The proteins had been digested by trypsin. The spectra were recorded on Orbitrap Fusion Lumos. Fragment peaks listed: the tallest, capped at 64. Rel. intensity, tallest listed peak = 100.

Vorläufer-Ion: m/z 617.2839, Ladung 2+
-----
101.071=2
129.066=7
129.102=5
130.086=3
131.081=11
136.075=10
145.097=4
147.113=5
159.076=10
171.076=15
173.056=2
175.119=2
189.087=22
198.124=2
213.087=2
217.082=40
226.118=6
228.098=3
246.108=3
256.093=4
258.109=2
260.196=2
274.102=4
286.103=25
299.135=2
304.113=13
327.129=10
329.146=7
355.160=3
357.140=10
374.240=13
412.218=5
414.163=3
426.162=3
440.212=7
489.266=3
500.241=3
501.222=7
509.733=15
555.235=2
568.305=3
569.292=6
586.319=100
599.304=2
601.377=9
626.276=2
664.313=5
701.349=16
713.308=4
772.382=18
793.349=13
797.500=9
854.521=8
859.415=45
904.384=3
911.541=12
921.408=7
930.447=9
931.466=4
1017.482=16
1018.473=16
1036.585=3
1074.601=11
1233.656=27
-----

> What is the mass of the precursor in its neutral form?
In daltons, 1232.553, from (m/z − 1.00728) × 2.

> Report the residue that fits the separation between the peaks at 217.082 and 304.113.
A gap of 87.031 fits serine (S), residue mass 87.032.

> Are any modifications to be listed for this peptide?
Negative.

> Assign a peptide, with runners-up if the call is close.
TDSASADPDNLK
Confidence: 0.99

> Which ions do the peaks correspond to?
y1-18 at 129.10; y1-17 at 130.09; internal-SA-28 at 131.08; y1 at 147.11; internal-SA at 159.08; a2 at 189.09; internal-DP at 213.09; b2 at 217.08; internal-SAS-18 at 228.10; internal-SAS at 246.11; internal-DSA-18 at 256.09; y2 at 260.20; internal-DSA at 274.10; b3-18 at 286.10; b3 at 304.11; internal-PDN at 327.13; b4-18 at 357.14; y3 at 374.24; internal-PDNL at 440.21; y4 at 489.27; y10-18^2 at 500.24; y5-18 at 568.31; y5-17 at 569.29; y5 at 586.32; y6 at 701.35; y7 at 772.38; y8 at 859.42; y9 at 930.45; y10 at 1017.48

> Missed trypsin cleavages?
None.